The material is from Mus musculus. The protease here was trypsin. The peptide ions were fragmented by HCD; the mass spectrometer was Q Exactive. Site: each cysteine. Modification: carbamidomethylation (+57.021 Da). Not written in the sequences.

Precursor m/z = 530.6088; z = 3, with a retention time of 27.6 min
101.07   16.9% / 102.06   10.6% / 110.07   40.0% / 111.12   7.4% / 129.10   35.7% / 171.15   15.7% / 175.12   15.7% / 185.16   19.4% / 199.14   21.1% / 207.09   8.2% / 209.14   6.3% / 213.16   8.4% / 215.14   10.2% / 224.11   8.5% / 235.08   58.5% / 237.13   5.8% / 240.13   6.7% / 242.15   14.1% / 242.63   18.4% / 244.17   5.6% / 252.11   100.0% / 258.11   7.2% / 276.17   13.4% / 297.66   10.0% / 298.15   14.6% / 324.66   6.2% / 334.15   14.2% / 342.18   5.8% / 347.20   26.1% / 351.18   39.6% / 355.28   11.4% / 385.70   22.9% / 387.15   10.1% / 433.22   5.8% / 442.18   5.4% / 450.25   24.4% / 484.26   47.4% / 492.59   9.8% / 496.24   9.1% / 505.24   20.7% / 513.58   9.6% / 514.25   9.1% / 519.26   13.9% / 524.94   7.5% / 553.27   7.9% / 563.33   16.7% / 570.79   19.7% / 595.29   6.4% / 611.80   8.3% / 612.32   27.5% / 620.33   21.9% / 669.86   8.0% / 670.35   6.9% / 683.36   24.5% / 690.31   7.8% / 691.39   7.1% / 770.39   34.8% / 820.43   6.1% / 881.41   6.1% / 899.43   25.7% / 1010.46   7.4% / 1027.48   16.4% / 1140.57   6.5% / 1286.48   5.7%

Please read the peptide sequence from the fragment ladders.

In neutral form, the 3+ precursor at m/z 530.6088 has a mass of 1588.805 Da.

The y ladder begins at 19.018 (water plus a proton) and is read from the C-terminus:
y1 175.12: +156.10 = R
y2 276.17: +101.05 = T
y3 347.20: +71.03 = A
y4 484.26: +137.06 = H
y5 612.32: +128.06 = Q
y6 683.36: +71.04 = A
y7 770.39: +87.03 = S
y8 899.43: +129.04 = E
y9 1027.48: +128.05 = Q
y10 1140.57: +113.09 = L/I
From the last y ion up to MH+: 449.24 = a gap that this step does not resolve

b ions read from the N-terminal end; the starting point is a proton (1.007):
b2 252.11: +251.10 = perhaps H + N (order unknown)
b3 351.18: +99.07 = V
b4 450.25: +99.07 = V
b5 563.33: +113.08 = L/I
b6 691.39: +128.06 = Q
b7 820.43: +129.04 = E

So far the sequence reads [251.10]VVLQESAQHATR, with masses in place of the unread parts. Any L could be I.

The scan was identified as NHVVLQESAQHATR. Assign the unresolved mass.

NH weighs 251.102, for the gap of 251.10.
Its calculated mass is 1588.807 Da, and the precursor gives 1588.805.

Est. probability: 99%
Peak identities: 101.07: imm. Q, 102.06: imm. E, 110.07: imm. H, 171.15: internal VV-CO, 175.12: y1, 185.16: internal VL-CO, 199.14: internal VV, 209.14: internal HV-CO, 213.16: internal VL, 224.11: a2, 235.08: b2-NH3, 237.13: internal HV, 242.15: internal LQ, 242.63: y4 2+, 252.11: b2, 258.11: internal QE, 276.17: y2, 297.66: y5-H2O 2+, 298.15: y5-NH3 2+, 334.15: b3-NH3, 342.18: y6 2+, 347.20: y3, 351.18: b3, 385.70: y7 2+, 433.22: b4-NH3, 450.25: b4, 484.26: y4, 492.59: y13 3+, 505.24: y9-H2O 2+, 514.25: y9 2+, 524.94: precursor-NH3 3+, 563.33: b5, 570.79: y10 2+, 595.29: y5-NH3, 611.80: y11-NH3 2+, 612.32: y5, 620.33: y11 2+, 669.86: y12 2+, 683.36: y6, 691.39: b6, 770.39: y7, 820.43: b7, 881.41: y8-H2O, 899.43: y8, 1010.46: y9-NH3, 1027.48: y9, 1140.57: y10